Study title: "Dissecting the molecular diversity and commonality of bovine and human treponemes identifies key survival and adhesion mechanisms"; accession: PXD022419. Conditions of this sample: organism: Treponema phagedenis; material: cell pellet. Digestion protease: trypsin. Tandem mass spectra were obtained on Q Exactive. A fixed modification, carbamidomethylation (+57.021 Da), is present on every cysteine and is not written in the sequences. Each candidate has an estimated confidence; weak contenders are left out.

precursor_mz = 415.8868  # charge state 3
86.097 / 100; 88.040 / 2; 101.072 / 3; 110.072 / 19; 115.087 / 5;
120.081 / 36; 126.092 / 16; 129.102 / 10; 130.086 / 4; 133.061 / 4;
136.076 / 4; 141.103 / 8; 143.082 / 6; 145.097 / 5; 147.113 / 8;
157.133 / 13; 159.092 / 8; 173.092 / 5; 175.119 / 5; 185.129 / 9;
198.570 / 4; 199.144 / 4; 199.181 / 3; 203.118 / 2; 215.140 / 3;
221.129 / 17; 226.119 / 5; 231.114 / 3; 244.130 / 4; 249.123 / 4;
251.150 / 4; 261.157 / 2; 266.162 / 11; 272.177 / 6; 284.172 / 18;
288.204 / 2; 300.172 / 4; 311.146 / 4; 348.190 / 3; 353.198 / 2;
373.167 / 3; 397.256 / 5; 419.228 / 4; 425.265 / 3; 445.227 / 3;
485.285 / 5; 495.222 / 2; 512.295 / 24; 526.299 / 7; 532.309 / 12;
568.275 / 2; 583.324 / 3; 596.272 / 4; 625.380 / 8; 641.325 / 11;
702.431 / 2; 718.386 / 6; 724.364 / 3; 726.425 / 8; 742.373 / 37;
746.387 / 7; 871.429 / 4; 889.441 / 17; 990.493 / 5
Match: IAATFTDEIHK
Confidence in the match: very strong, 99%
Precursor error: -1.2 ppm; Share of listed intensity explained: 68%; Backbone bonds with an ion: 9 of 10; Order not shown by the fragments: I1-A2
Fragment ions:
86.097,immonium L/I
742.373,y6
120.081,immonium F
110.072,immonium H
284.172,y2
889.441,y7
221.129,int. TF-CO
157.133,a2
641.325,y5
266.162,y2-H2O
129.102,y1-H2O
185.129,b2
147.113,y1
526.299,y4
143.082,int. AA
145.097,int. AT-CO
115.087,int. AA-CO
990.493,y8
226.119,int. AAT-H2O
173.092,int. AT
397.256,y3
244.130,int. AAT
249.123,int. TF
130.086,y1-NH3
871.429,y7-H2O
251.150,int. IH
445.227,y7++
231.114,int. TF-H2O
724.364,y6-H2O
88.040,immonium D
495.222,int. DEIH
Probable co-eluting peptide: IWLASNK (2+), giving y2 261.157, b2 300.172, y3 348.190, y4 419.228, y5 532.309, y6 718.386